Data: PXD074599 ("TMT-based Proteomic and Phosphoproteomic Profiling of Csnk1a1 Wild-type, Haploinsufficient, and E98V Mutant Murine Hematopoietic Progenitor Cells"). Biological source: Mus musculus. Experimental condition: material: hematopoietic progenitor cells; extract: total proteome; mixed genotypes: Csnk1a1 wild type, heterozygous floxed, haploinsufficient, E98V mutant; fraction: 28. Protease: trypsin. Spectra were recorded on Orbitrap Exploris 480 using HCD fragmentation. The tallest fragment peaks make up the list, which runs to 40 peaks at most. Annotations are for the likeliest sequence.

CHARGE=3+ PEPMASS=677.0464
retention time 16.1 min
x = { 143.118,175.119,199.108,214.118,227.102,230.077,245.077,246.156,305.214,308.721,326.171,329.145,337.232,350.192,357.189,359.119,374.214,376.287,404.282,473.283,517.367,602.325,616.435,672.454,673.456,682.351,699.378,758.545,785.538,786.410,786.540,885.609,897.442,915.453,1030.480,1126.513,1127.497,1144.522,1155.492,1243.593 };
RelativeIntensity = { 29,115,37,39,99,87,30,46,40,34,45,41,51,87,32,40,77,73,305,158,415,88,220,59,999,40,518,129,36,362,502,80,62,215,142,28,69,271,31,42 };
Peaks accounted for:
mz,ion
175.119,y1
246.156,y2
374.214,y3
473.283,y4
602.325,y5
699.378,y6
350.192,y6++
786.410,y7
915.453,y8
1030.480,y9
1144.522,y10
1243.593,y11
404.282,b1
517.367,b2
616.435,b3
673.456,b4
786.540,b5
885.609,b6
357.189,y3-NH3
682.351,y6-NH3
897.442,y8-H2O
1126.513,y10-H2O
1127.497,y10-NH3
376.287,a1
758.545,a5
199.108,int(PE-CO)
214.118,int(VN)
227.102,int(PE)
230.077,int(ND)
245.077,int(DE)
326.171,int(PEV)
329.145,int(VND)
359.119,int(NDE)
305.214,intact tag
Putative IDs:
* (tmtpro)-VLVGLVNDESPEVQAR (99%)
Error: -0.1 ppm | Explained intensity: 96% | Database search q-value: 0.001 | Organism: Mus musculus | Precursor neutral mass: 2028.117 Da | Stretches of unproven order: none